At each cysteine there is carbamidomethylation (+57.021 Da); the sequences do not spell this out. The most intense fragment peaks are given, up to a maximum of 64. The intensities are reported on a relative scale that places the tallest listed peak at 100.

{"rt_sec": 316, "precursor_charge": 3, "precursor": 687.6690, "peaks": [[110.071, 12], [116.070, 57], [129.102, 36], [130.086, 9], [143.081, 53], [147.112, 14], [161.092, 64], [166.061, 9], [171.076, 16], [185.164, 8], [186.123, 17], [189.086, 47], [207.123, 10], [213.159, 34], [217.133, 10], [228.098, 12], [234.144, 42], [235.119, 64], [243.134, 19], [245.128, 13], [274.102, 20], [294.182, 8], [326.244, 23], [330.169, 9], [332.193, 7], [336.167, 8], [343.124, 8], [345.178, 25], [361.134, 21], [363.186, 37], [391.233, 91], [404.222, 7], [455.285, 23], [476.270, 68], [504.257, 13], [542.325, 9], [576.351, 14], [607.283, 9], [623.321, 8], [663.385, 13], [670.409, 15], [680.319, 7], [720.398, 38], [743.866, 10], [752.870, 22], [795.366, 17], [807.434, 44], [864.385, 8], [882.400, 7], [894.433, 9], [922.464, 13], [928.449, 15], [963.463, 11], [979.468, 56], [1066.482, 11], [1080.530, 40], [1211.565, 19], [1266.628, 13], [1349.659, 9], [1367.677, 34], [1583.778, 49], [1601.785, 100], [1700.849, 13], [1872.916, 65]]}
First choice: STGDVPHTSVTGDSGSGKPFK
How sure: very high
Precursor error: +2.0 ppm | Matched intensity: 70% | Bonds covered: 17 of 20 | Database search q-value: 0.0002 | Neutral mass: 2059.985 Da
Peak annotations: 110.071: imm H, 129.102: y1-H2O, 130.086: y1-NH3, 147.112: y1, 161.092: a2, 171.076: b2-H2O, 186.123: GK internal, 189.086: b2, 207.123: PH-CO internal, 217.133: PF-CO internal, 228.098: b3-H2O, 235.119: PH internal, 245.128: PF internal, 274.102: TGD internal, 294.182: y2, 332.193: y6^2, 336.167: PHT internal, 343.124: b4-H2O, 345.178: SVTG internal, 361.134: b4, 391.233: y3, 404.222: y8^2, 576.351: y5, 663.385: y6, 720.398: y7, 743.866: y15-H2O^2, 752.870: y15^2, 795.366: b8, 807.434: y8, 864.385: b9-H2O, 882.400: b9, 922.464: y9, 928.449: y19-NH3^2, 963.463: b10-H2O, 979.468: y10, 1080.530: y11, 1266.628: y13, 1349.659: y14-H2O, 1367.677: y14, 1583.778: y16-H2O, 1601.785: y16, 1700.849: y17, 1872.916: y19

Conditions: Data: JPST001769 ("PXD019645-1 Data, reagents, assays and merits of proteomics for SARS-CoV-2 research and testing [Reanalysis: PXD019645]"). The enzyme used for digestion was trypsin. MS/MS acquired on Orbitrap Fusion Lumos.